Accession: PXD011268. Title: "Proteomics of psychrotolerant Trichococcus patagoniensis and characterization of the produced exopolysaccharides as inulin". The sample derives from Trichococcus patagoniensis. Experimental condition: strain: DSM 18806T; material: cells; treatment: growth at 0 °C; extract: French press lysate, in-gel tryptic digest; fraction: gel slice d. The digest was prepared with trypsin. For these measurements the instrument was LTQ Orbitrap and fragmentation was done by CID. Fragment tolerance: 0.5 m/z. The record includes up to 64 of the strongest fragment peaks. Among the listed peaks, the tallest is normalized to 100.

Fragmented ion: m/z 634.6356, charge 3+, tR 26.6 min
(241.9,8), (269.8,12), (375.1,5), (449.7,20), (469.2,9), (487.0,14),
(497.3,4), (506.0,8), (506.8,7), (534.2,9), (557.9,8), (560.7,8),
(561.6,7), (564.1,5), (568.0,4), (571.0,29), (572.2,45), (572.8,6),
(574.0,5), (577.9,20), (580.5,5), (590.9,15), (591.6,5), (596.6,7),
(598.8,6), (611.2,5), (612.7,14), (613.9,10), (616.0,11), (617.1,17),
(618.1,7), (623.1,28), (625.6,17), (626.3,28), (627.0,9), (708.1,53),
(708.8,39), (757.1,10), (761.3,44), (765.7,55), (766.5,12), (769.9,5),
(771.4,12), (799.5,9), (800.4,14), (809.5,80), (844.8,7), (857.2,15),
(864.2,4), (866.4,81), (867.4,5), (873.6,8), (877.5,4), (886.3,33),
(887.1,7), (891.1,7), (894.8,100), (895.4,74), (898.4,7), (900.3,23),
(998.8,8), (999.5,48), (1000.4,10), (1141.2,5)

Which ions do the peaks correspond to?
761.3 = y6, 898.4 = y7 +H, 449.7 = y7++, 571.0 = y9++ +EI, 708.1 = y11++ +FQ, 765.7 = y12++ +D, 809.5 = y13++ +S, 866.4 = y14++ +N, 894.8 = y15++ +G, 487.0 = b5, 497.3 = y8-H2O++, 800.4 = y13-H2O++, 469.2 = b5-H2O, 617.1 = b6-NH3, 618.1 = b6-NH3 13C

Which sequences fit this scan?
- IGNSDFQEIHPC[+57.0215]ESLR 0.99

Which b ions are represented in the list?
b5.